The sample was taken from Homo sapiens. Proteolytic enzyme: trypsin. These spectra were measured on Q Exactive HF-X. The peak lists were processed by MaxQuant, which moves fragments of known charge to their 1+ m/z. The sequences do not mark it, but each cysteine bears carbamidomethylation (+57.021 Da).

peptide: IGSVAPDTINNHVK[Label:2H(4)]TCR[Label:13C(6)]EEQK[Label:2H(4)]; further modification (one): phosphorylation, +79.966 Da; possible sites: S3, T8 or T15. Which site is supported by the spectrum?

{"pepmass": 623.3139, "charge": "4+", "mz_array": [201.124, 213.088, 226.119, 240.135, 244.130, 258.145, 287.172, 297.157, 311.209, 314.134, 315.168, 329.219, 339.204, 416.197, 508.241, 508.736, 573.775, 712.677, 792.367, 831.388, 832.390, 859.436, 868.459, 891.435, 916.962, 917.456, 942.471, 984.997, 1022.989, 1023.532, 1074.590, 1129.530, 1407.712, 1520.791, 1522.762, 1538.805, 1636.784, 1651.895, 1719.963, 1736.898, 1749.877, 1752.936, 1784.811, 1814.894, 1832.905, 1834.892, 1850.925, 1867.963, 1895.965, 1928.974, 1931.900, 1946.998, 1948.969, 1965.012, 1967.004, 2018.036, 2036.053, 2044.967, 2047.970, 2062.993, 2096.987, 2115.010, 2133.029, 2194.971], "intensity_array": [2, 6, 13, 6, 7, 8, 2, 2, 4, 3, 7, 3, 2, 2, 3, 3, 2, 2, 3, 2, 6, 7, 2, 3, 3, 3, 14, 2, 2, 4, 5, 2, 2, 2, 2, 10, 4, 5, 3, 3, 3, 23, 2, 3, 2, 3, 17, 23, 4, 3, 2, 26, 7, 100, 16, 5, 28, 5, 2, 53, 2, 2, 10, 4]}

The signal assigned to y11+++ at 508.241, y12 at 1636.784 and y13 at 1749.877 is compatible with T15 and not with T8. b3 at 258.145, y14 at 1850.925 and y16 at 2062.993 can be explained by T15 but not by S3. Localized to T15: IGSVAPDTINNHVK[Label:2H(4)]T[Phospho]CR[Label:13C(6)]EEQK[Label:2H(4)].

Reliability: 99%
Ion assignments:
y6 859.436
y11 1522.762
y11+++ 508.241
y12 1636.784
y13 1749.877
y14 1850.925
y16 2062.993
b3 258.145
y7-H3PO4 942.471
y8-H3PO4 1074.590
y12-H3PO4 1538.805
y13-H3PO4 1651.895
y14-H3PO4 1752.936
y14-H2O 1832.905
y14-H2O++ 916.962
y14-NH3++ 917.456
y15-H3PO4 1867.963
y16-H3PO4 1965.012
y16-H2O 2044.967
y16-H2O++ 1022.989
y17-H3PO4 2036.053
b3-H2O 240.135
b4-H2O 339.204
PD internal 213.088
GSV-H2O internal 226.119
GSV internal 244.130
PDT internal 314.134
GSVA internal 315.168